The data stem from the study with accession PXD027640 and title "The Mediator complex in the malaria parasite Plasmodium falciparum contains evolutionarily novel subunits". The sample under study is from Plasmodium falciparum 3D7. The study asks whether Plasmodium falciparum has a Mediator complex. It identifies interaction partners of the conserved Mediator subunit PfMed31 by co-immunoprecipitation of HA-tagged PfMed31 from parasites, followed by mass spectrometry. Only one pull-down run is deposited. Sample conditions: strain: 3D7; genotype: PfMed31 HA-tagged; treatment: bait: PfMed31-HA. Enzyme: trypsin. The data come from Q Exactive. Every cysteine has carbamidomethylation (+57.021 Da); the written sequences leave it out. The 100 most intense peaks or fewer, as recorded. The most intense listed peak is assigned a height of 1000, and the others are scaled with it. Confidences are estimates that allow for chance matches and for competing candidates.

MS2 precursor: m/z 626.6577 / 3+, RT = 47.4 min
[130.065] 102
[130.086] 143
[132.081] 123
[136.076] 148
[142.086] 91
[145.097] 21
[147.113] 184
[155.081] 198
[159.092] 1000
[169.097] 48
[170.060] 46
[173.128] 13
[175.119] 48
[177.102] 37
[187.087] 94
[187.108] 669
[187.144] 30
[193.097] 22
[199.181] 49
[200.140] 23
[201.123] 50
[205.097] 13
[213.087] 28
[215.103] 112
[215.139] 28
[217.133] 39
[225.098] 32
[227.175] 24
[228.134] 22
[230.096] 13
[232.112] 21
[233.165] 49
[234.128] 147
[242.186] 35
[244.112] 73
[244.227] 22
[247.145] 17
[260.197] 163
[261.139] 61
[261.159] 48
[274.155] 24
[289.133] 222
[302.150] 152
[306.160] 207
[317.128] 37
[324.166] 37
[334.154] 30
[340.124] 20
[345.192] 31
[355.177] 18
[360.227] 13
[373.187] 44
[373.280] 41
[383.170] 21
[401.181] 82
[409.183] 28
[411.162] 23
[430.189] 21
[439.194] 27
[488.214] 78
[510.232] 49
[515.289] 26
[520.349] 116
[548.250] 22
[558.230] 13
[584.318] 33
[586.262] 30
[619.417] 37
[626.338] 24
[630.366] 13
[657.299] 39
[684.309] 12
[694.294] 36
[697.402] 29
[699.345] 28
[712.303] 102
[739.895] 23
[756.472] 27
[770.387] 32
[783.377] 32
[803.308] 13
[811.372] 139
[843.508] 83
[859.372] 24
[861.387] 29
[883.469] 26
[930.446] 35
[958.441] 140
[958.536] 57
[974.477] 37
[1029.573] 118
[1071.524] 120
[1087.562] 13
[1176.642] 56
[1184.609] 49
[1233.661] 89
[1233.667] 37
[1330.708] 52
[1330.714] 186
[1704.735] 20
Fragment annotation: immonium W 159.09, a2 187.11, int(WF-CO) 306.16, int(PG) 155.08, y12 1330.71, y1 147.11, y2 260.20, int(FPG) 302.15, y1-NH3 130.09, y9 1029.57, y4 520.35, b2 215.10, y11 1233.66, y7 843.51, b3 401.18, int(PGFAD) 488.21, y8 958.54, y10 1176.64, int(FL-CO) 233.17, int(LL-CO) 199.18, int(FL) 261.16, a3 373.19, y3 373.28, y5 619.42, int(GF-CO) 177.10, int(SHV) 324.17, y2-H2O 242.19, int(SH) 225.10, int(WF) 334.15, y3++ 187.14, y6 756.47, int(DSHV) 439.19, y9++ 515.29, int(LL) 227.18, int(ADSH) 411.16, b4 548.25, b3-H2O 383.17, int(DSH) 340.12, int(VF) 247.15, int(VFL) 360.23, int(GF) 205.10, b6-H2O 684.31
Peptide matches:
- DVWFPGFADSHVFLLK (99%)
PTMs: none
Theoretical neutral mass: 1876.9512 Da
Bonds covered: 14 of 15
Protein match: K Homology domain-containing protein (PF3D7_1359600, A0A5K1K8U0)
Residues: 1888-1903
Taxon: Plasmodium falciparum